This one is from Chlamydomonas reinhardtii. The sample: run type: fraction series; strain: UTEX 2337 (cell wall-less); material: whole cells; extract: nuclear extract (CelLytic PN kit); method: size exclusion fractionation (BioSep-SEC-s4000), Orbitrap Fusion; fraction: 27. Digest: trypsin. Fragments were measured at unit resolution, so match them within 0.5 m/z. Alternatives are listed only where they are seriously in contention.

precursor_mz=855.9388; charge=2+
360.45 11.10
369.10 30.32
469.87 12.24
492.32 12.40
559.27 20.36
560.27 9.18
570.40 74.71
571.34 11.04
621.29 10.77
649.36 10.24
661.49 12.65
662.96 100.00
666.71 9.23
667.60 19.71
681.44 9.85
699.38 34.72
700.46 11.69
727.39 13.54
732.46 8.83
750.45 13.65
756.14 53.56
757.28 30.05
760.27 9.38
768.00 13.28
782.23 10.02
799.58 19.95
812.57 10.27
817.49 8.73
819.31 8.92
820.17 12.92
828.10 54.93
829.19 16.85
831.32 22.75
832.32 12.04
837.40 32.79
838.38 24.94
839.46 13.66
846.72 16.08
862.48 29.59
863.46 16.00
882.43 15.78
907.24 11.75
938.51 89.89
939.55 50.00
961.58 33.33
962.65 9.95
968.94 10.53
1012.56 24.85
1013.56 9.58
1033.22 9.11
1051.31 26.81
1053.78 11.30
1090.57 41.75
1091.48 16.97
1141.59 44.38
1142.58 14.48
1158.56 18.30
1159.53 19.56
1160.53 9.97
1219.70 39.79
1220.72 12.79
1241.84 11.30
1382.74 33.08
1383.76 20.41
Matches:
- ISKYEEVYEPIANR [near certain]
Modifications: none
Explained intensity: 42%
Backbone bonds with an ion: 9 of 13
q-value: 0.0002
Neutral mass: 1709.863 Da
Residues the ladder does not order: P10-R14
Assignments: 492.32 [b4] | 570.40 [y5] | 571.34 [y5 M+1] | 621.29 [b5] | 681.44 [y6-H2O] | 699.38 [y6] | 700.46 [y6 M+1] | 732.46 [b6-H2O] | 750.45 [b6] | 756.14 [y12(2+)] | 799.58 [y13(2+)] | 862.48 [y7] | 863.46 [y7 M+1] | 961.58 [y8] | 962.65 [y8 M+1] | 1012.56 [b8] | 1013.56 [b8 M+1] | 1090.57 [y9] | 1091.48 [y9 M+1] | 1141.59 [b9] | 1142.58 [b9 M+1] | 1219.70 [y10] | 1220.72 [y10 M+1] | 1382.74 [y11] | 1383.76 [y11 M+1]